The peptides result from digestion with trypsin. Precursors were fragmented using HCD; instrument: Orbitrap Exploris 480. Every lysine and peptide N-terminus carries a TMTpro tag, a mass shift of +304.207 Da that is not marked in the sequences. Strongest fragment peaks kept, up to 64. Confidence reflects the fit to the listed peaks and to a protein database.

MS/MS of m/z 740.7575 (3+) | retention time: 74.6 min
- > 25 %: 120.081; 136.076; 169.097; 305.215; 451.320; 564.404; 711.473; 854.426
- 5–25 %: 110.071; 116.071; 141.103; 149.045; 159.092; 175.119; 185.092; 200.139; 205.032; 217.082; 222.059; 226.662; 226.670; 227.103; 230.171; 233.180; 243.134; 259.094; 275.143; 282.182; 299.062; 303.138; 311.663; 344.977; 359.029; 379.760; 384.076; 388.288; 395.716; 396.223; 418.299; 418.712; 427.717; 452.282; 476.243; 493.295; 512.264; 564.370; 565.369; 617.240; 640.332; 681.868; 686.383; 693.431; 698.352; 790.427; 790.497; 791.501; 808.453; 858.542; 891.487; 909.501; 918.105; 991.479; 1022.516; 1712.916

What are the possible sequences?
STM[Oxidation]VDPAINLFFLK (99%)

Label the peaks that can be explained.
y1 (451.320); y2 (564.404); y3 (711.473); y4 (858.542); b2 (493.295); b3 (640.332); b5 (854.426); b7 (1022.516); b5-CH4SO (790.427); internal PAI (282.182); internal PAIN (396.223); immonium F (120.081); cleaved tag (305.215)